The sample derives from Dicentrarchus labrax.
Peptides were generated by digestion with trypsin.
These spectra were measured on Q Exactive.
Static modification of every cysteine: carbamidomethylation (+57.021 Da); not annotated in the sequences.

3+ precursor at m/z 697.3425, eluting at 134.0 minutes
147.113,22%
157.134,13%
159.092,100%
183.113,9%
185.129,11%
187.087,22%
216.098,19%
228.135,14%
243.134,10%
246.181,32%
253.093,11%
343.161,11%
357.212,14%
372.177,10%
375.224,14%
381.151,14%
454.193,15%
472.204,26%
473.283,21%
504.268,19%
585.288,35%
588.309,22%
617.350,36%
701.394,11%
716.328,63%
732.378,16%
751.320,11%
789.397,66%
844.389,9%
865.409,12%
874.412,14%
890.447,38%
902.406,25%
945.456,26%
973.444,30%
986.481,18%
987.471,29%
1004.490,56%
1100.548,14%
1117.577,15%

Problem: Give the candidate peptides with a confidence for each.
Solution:
#1 (+42.01)-GDKELMWALNTGDLEEVK - 0.99

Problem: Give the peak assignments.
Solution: 159.09 (imm W), 789.40 (y(7)+), 716.33 (b(6)+), 1004.49 (y(9)+), 890.45 (y(8)+), 617.35 (y(5)+), 585.29 (b(5)+), 246.18 (y(2)+), 973.44 (b(8)+), 987.47 (y(9)-NH3+), 472.20 (b(4)+), 945.46 (a(8)+), 902.41 (b(7)+), 147.11 (y(1)+), 216.10 (internal-NT), 504.27 (y(4)+), 986.48 (y(9)-H2O+), 732.38 (y(6)+), 454.19 (b(4)-H2O+), 1117.58 (y(10)+), 357.21 (y(3)-H2O+), 1100.55 (y(10)-NH3+), 375.22 (y(3)+), 228.14 (internal-LN), 874.41 (a(7)+), 157.13 (internal-AL-CO), 343.16 (b(3)+), 185.13 (internal-AL), 372.18 (internal-LEE), 243.13 (internal-EL)

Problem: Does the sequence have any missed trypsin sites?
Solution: 1, C-terminal to K3.

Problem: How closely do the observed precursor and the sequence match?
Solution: The expected m/z is 697.3419, making the error +0.9 ppm.

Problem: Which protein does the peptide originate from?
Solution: Myotrophin (mtpn, A0A8P4GA43), residues 2 to 19.